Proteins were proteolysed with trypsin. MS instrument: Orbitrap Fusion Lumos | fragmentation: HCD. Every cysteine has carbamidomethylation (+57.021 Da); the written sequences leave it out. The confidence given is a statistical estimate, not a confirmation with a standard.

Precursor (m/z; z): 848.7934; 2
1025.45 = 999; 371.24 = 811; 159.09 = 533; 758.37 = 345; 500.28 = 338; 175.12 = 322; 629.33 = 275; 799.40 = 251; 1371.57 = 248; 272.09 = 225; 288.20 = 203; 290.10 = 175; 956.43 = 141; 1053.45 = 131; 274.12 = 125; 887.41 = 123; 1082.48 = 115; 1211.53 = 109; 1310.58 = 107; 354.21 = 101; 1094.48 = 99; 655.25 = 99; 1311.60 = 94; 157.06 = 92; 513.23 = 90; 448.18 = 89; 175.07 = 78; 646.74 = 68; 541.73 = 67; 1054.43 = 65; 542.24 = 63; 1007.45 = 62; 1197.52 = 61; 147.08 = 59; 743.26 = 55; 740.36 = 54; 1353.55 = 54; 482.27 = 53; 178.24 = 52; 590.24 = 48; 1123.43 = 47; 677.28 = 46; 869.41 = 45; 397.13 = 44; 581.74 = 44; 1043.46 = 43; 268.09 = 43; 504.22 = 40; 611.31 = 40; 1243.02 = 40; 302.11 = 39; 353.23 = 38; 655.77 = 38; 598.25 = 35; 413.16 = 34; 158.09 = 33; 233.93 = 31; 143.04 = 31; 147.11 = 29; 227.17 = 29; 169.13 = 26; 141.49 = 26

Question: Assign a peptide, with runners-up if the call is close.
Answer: SSDWS[Phospho]S[Phospho]EEEEPVR
Est. probability: 0.98

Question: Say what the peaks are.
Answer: 147.08 -> a2; 157.06 -> b2-H2O; 158.09 -> y1-NH3; 159.09 -> imm. W; 175.07 -> b2; 175.12 -> y1; 272.09 -> b3-H2O; 274.12 -> internal-DW-CO; 290.10 -> b3; 302.11 -> internal-DW; 353.23 -> y3-H2O; 354.21 -> y3-NH3; 371.24 -> y3; 482.27 -> y4-H2O; 500.28 -> y4; 629.33 -> y5; 740.36 -> y6-H2O; 758.37 -> y6; 869.41 -> y7-H2O; 887.41 -> y7; 956.43 -> y8-H3PO4; 1123.43 -> y9-H3PO4

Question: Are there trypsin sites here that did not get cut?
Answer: There are none.

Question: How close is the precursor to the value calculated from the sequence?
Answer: Compared with the calculated m/z (848.7924), the error amounts to +1.2 ppm.

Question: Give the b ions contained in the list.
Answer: b2 and b3.

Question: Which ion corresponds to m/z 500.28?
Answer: At m/z 500.28 the ion is y4, which denotes the last 4 residues (EPVR), charge 1+.